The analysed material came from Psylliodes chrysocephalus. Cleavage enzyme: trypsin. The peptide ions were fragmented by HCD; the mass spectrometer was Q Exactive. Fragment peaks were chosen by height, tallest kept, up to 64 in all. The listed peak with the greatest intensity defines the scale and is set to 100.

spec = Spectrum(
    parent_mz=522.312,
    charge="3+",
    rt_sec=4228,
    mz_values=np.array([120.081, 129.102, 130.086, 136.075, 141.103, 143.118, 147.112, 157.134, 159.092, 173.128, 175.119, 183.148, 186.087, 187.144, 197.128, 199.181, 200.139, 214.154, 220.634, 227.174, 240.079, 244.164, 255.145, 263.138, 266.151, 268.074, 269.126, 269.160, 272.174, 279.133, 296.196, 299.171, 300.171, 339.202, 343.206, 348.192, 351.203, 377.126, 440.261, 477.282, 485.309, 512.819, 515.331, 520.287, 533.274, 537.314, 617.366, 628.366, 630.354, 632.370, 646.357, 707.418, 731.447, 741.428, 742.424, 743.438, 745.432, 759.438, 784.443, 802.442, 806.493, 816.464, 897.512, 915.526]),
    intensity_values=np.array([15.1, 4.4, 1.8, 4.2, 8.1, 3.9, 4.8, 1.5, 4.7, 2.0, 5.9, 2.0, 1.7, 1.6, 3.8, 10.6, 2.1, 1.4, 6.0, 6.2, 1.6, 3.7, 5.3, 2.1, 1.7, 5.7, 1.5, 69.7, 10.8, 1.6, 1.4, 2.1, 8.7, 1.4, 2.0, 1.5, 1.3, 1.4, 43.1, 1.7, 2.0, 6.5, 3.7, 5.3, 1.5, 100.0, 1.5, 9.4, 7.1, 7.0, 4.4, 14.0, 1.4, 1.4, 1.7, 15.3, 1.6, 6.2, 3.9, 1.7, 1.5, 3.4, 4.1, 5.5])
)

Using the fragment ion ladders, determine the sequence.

Neutral mass 1563.914 Da (precursor m/z 522.312, 3+).

In the y series, reading runs from the C-terminus and begins at water plus a proton (19.018):
y1 175.119: +156.101 = R
y2 272.174: +97.055 = P
y3 343.206: +71.032 = A
y4 440.261: +97.055 = P
y5 537.314: +97.053 = P
y7 707.418: +170.104 = a gap that could be A + V, or G + L/I
y8 806.493: +99.075 = V
Gap between the last y ion and the whole peptide (MH+): 758.43 = a gap of unknown composition

b series read N-terminus first; origin at a proton (1.007):
b2 227.174: +226.167 = possibly L/I + L/I
b(n) 646.357: +419.183 = a gap of unknown composition
b(n) 759.438: +113.081 = L/I
b(n) 915.526: +156.088 = a gap that could be R, or G + V

The complement of y 707.418 lies 57.02 from b 915.526: G
The complement of y 537.314 lies 113.09 from b 915.526: L/I

The steps fix <226.167><419.183>LVGLPPAPR, where a mass stands for residues that they leave open. Each L may be isoleucine.

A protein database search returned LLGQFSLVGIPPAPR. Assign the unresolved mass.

The gap of 226.167 is LL, calculated 226.168.
The gap of 419.183 is GQFS, calculated 419.180.
The peptide's calculated mass is 1563.914 Da.

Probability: 99%
Ion assignments:
y5	537.314
y5 2+	269.160
y4	440.261
imm F	120.081
y7	707.418
y2	272.174
a2	199.181
y12-H2O 2+	632.370
b7	759.438
b2	227.174
y4 2+	220.634
y1	175.119
b9	915.526
y2-NH3	255.145
y5-NH3	520.287
b6	646.357
b9-H2O	897.512
LGQ internal	299.171
y3	343.206
GQ internal	186.087
PPA internal	266.151
FSL internal	348.192
y8	806.493
b7-H2O	741.428
a7	731.447